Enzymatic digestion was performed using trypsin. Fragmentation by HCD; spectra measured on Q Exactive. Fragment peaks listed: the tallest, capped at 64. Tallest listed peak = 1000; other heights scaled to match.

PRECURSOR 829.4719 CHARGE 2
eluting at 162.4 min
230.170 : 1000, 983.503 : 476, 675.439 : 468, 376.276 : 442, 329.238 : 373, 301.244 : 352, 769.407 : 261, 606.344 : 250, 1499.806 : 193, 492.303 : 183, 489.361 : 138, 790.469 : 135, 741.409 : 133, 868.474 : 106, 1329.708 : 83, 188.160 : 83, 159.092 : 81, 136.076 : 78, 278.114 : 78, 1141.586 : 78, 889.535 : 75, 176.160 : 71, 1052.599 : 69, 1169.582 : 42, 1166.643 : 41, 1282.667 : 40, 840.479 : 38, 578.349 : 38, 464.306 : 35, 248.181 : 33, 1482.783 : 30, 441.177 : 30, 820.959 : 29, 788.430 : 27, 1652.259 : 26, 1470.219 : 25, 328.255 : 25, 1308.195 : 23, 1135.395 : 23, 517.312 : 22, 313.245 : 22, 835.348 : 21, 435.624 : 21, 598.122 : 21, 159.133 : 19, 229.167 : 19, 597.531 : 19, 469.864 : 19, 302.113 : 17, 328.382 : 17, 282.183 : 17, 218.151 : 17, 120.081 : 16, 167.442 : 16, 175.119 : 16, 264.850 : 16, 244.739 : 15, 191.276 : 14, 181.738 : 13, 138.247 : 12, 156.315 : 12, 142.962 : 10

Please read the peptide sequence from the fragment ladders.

The precursor, m/z 829.4719 with charge state 2+, has neutral mass 1656.929 Da.

Beginning at water plus a proton (19.018), read the y ions from the C-terminus:
y1 376.276: +357.258 = K(+229.16)
y2 489.361: +113.085 = L/I
y3 675.439: +186.078 = W
y4 790.469: +115.030 = D
y5 889.535: +99.066 = V
y6 1052.599: +163.064 = Y
y7 1166.643: +114.044 = N
y8 1329.708: +163.065 = Y
Step from the final y ion to the whole peptide (MH+): 328.23 = V with the terminal +229.16

For the b series, read from the N-terminus and start from a proton (1.007):
b1 329.238: +328.231 = V with the terminal +229.16
b2 492.303: +163.065 = Y
b3 606.344: +114.041 = N
b4 769.407: +163.063 = Y
b5 868.474: +99.067 = V
b6 983.503: +115.029 = D
b7 1169.582: +186.079 = W
b8 1282.667: +113.085 = L/I
Beyond the last b ion, up to the whole peptide (MH+, less water): 357.26 = K(+229.16)

The matched sequence, [TMT6plex]-VYNYVDWIK[TMT6plex], has a theoretical mass of 1656.928 Da. Note that the steps do not separate L from I.

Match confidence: 99%
Fragment matches:
  230.170 cleaved tag
  983.503 b6
  675.439 y3
  376.276 y1
  329.238 b1
  301.244 a1
  769.407 b4
  606.344 b3
  492.303 b2
  489.361 y2
  790.469 y4
  741.409 a4
  868.474 b5
  1329.708 y8
  159.092 immonium W
  136.076 immonium Y
  278.114 internal-YN
  1141.586 a7
  889.535 y5
  1052.599 y6
  1169.582 b7
  1166.643 y7
  1282.667 b8
  840.479 a5
  578.349 a3
  464.306 a2
  441.177 internal-YNY
  820.959 p-NH3++
  302.113 internal-DW